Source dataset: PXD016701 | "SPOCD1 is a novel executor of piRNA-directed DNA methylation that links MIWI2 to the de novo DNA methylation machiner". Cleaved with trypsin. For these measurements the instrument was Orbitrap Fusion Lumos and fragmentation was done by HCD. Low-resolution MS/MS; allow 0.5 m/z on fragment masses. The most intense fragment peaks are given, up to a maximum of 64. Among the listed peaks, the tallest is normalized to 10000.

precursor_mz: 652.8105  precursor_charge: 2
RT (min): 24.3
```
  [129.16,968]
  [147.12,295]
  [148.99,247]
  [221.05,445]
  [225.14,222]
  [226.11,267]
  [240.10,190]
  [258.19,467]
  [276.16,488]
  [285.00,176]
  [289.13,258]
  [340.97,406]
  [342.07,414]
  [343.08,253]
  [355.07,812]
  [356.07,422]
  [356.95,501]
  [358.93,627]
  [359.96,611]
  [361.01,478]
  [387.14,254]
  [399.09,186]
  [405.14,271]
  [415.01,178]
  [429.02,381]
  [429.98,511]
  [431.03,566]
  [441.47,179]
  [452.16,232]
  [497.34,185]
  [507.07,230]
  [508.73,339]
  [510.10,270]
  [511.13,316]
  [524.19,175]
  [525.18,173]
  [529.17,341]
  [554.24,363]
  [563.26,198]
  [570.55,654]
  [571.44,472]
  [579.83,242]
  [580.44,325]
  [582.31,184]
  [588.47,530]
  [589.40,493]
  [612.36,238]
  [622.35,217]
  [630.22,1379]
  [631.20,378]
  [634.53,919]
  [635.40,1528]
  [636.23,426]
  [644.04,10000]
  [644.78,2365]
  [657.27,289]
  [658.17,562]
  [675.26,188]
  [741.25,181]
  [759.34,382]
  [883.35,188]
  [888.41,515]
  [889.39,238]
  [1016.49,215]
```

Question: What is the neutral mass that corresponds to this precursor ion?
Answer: Mass (neutral) 1303.606 Da, computed as (m/z − 1.00728) × 2.

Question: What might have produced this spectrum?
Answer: QC[Carbamidomethyl]KEEPKEEK (99%)

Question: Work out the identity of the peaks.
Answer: 129.16 y1-18, 147.12 y1, 258.19 y2-18, 276.16 y2, 289.13 b2, 387.14 y3-18, 405.14 y3, 529.17 b4-17, 612.36 y5-18, 630.22 y5, 631.20 y5 iso1, 644.04 prec-18^2, 644.78 prec-17^2, 657.27 b5-18, 658.17 b5-17, 675.26 b5, 759.34 y6, 888.41 y7, 889.39 y7 iso1, 1016.49 y8